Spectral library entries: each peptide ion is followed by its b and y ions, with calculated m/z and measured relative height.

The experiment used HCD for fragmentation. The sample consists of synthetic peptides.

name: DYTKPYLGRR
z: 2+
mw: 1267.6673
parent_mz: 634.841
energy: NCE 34
m=175.1190 h=380 (y1)
m=279.0975 h=170 (b2)
m=331.2201 h=10 (y2)
m=380.1452 h=50 (b3)
m=381.2245 h=140 (y6(2+))
m=388.2415 h=30 (y3)
m=445.2720 h=140 (y7(2+))
m=495.7958 h=100 (y8(2+))
m=501.3256 h=10 (y4)
m=577.3275 h=999 (y9(2+))
m=664.3889 h=20 (y5)
m=761.4417 h=440 (y6)
m=889.5366 h=30 (y7)
m=990.5844 h=20 (y8)
m=1094.5629 h=40 (b9)
//

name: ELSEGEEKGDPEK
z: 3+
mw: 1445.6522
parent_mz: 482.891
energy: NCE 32
m=147.1128 h=200 (y1)
m=243.1339 h=40 (b2)
m=276.1554 h=60 (y2)
m=337.1794 h=40 (y6(2+))
m=373.2082 h=999 (y3)
m=401.7007 h=50 (y7(2+))
m=466.2220 h=10 (y8(2+))
m=488.2351 h=10 (y4)
m=494.7327 h=549 (y9(2+))
m=545.2566 h=120 (y5)
m=559.2540 h=180 (y10(2+))
m=602.7700 h=649 (y11(2+))
m=659.3121 h=30 (y12(2+))
m=673.3515 h=70 (y6)
m=802.3941 h=60 (y7)
m=931.4367 h=10 (y8)
m=988.4582 h=90 (y9)
//

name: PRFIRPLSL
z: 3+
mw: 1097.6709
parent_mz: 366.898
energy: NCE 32
m=132.1019 h=999 (y1)
m=219.1339 h=280 (y2)
m=254.1611 h=420 (b2)
m=335.7110 h=769 (b5(2+))
m=384.2374 h=619 (b6(2+))
m=401.2296 h=100 (b3)
m=440.7794 h=729 (b7(2+))
m=484.2954 h=460 (b8(2+))
m=514.3137 h=190 (b4)
m=585.3719 h=30 (y5)
m=670.4147 h=100 (b5)
m=767.4675 h=100 (b6)
m=880.5516 h=40 (b7)
//

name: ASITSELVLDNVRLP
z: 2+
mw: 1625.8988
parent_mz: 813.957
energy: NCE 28
m=116.0706 h=130 (y1)
m=159.0764 h=20 (b2)
m=229.1547 h=180 (y2)
m=272.1605 h=60 (b3)
m=373.2082 h=230 (b4)
m=385.2558 h=360 (y3)
m=460.2402 h=30 (b5)
m=484.3242 h=130 (y4)
m=584.3402 h=10 (y10(2+))
m=589.2828 h=140 (b6)
m=598.3671 h=250 (y5)
m=678.3801 h=30 (y12(2+))
m=699.8830 h=130 (b13(2+))
m=702.3668 h=180 (b7)
m=713.3940 h=619 (y6)
m=734.9221 h=10 (y13(2+))
m=756.4250 h=70 (b14(2+))
m=801.4352 h=190 (b8)
m=826.4781 h=999 (y7)
m=914.5193 h=70 (b9)
m=925.5466 h=689 (y8)
m=1029.5463 h=20 (b10)
m=1038.6306 h=450 (y9)
m=1143.5892 h=20 (b11)
m=1167.6732 h=170 (y10)
m=1242.6576 h=60 (b12)
m=1254.7052 h=280 (y11)
m=1355.7529 h=180 (y12)
m=1398.7587 h=120 (b13)
m=1511.8428 h=80 (b14)
//

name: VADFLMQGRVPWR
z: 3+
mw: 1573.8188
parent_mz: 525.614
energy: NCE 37
m=171.1128 h=230 (b2)
m=175.1190 h=380 (y1)
m=286.1397 h=130 (b3)
m=361.1983 h=10 (y2)
m=385.7246 h=30 (y6(2+))
m=449.7539 h=40 (y7(2+))
m=458.2510 h=200 (y3)
m=515.2742 h=270 (y8(2+))
m=557.3195 h=70 (y4)
m=571.8162 h=300 (y9(2+))
m=645.3504 h=859 (y10(2+))
m=702.8639 h=999 (y11(2+))
m=738.3824 h=829 (y12(2+))
m=770.4420 h=10 (y6)
m=1029.5411 h=10 (y8)
//

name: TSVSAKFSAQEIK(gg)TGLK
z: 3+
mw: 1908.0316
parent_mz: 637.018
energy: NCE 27
m=147.1128 h=120 (y1)
m=159.1128 h=70 (y3(2+))
m=189.0870 h=360 (b2)
m=260.1969 h=30 (y2)
m=317.2183 h=60 (y3)
m=375.1874 h=20 (b4)
m=387.2476 h=100 (y6(2+))
m=418.2660 h=200 (y4)
m=551.3168 h=30 (y9(2+))
m=568.7828 h=60 (b11(2+))
m=574.3195 h=80 (b6)
m=594.8328 h=20 (y10(2+))
m=625.3248 h=40 (b12(2+))
m=660.4039 h=360 (y5)
m=721.3879 h=40 (b7)
m=732.4145 h=220 (y12(2+))
m=767.9330 h=230 (y13(2+))
m=773.4880 h=260 (y6)
m=808.4199 h=60 (b8)
m=811.4490 h=999 (y14(2+))
m=860.9832 h=749 (y15(2+))
m=879.4570 h=90 (b9)
m=902.5306 h=350 (y7)
m=904.4993 h=280 (y16(2+))
m=1007.5156 h=50 (b10)
m=1030.5891 h=110 (y8)
m=1101.6262 h=40 (y9)
m=1136.5582 h=80 (b11)
m=1188.6583 h=130 (y10)
m=1249.6423 h=30 (b12)
m=1335.7267 h=80 (y11)
//

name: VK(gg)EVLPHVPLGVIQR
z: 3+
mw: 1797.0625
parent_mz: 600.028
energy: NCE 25
m=342.2136 h=50 (b2)
m=390.7343 h=20 (b6(2+))
m=391.7478 h=170 (y7(2+))
m=441.2820 h=30 (y8(2+))
m=459.2638 h=799 (b7(2+))
m=471.2562 h=20 (b3)
m=508.7980 h=589 (b8(2+))
m=557.3244 h=10 (b9(2+))
m=558.3378 h=80 (y10(2+))
m=570.3246 h=20 (b4)
m=572.3515 h=50 (y5)
m=613.8664 h=10 (b10(2+))
m=614.8799 h=30 (y11(2+))
m=664.4141 h=40 (y12(2+))
m=683.4086 h=80 (b5)
m=685.4355 h=20 (y6)
m=691.9114 h=10 (b12(2+))
m=728.9354 h=170 (y13(2+))
m=780.4614 h=50 (b6)
m=782.4883 h=999 (y7)
m=850.0043 h=40 (y14(2+))
m=881.5567 h=70 (y8)
m=917.5203 h=50 (b7)
m=1016.5887 h=80 (b8)
m=1018.6156 h=20 (y9)
//

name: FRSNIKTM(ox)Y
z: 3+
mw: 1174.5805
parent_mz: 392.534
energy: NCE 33
m=182.0812 h=509 (y1)
m=196.1080 h=20 (b3(2+))
m=253.1295 h=30 (b4(2+))
m=304.1768 h=150 (b2)
m=329.1166 h=40 (y2)
m=373.7190 h=20 (b6(2+))
m=391.2088 h=120 (b3)
m=424.2429 h=290 (b7(2+))
m=430.1642 h=30 (y3)
m=497.7606 h=20 (b8(2+))
m=505.2518 h=999 (b4)
m=558.2592 h=110 (y4)
m=618.3358 h=290 (b5)
m=746.4308 h=150 (b6)
//

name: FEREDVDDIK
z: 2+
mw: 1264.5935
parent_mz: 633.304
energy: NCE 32
m=147.1128 h=320 (y1)
m=260.1969 h=420 (y2)
m=277.1183 h=20 (b2)
m=375.2238 h=50 (y3)
m=433.2194 h=20 (b3)
m=446.1958 h=20 (b7(2+))
m=490.2508 h=20 (y4)
m=495.2485 h=20 (y8(2+))
m=503.7093 h=50 (b8(2+))
m=562.2620 h=10 (b4)
m=589.3192 h=30 (y5)
m=677.2889 h=120 (b5)
m=776.3574 h=30 (b6)
m=891.3843 h=160 (b7)
m=1006.4113 h=999 (b8)
m=1119.4952 h=100 (b9)
//

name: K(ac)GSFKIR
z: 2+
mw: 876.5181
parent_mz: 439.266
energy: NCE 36
m=175.1190 h=330 (y1)
m=228.1343 h=170 (b2)
m=282.1868 h=30 (y4(2+))
m=288.2030 h=150 (y2)
m=315.1663 h=150 (b3)
m=325.7029 h=30 (y5(2+))
m=354.2136 h=50 (y6(2+))
m=416.2980 h=190 (y3)
m=563.3664 h=180 (y4)
m=650.3984 h=370 (y5)
m=707.4199 h=999 (y6)
//

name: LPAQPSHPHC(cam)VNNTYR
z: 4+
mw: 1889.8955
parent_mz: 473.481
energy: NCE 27
m=175.1190 h=120 (y1)
m=211.1441 h=140 (b2)
m=220.1186 h=70 (y3(2+))
m=277.1401 h=30 (y4(2+))
m=282.1812 h=30 (b3)
m=338.1823 h=410 (y2)
m=366.1954 h=20 (b7(2+))
m=375.8468 h=120 (b10(3+))
m=408.8696 h=30 (b11(3+))
m=410.2398 h=50 (b4)
m=433.2000 h=20 (y10(3+))
m=439.2299 h=420 (y3)
m=446.8839 h=120 (b12(3+))
m=463.7111 h=30 (y7(2+))
m=483.2512 h=70 (b9(2+))
m=484.8982 h=70 (b13(3+))
m=494.5616 h=80 (y12(3+))
m=532.2405 h=110 (y8(2+))
m=537.2478 h=60 (y13(3+))
m=553.2729 h=519 (y4)
m=560.9268 h=40 (y14(3+))
m=563.2665 h=280 (b10(2+))
m=580.7669 h=380 (y9(2+))
m=593.2778 h=949 (y15(3+))
m=612.8008 h=110 (b11(2+))
m=649.2964 h=120 (y10(2+))
m=667.3158 h=340 (y5)
m=669.8222 h=170 (b12(2+))
m=692.8124 h=40 (y11(2+))
m=726.8437 h=80 (b13(2+))
m=731.3835 h=50 (b7)
m=741.3387 h=999 (y12(2+))
m=766.3842 h=50 (y6)
m=805.3680 h=80 (y13(2+))
m=840.8866 h=190 (y14(2+))
m=926.4149 h=90 (y7)
m=1063.4738 h=30 (y8)
m=1160.5266 h=70 (y9)
//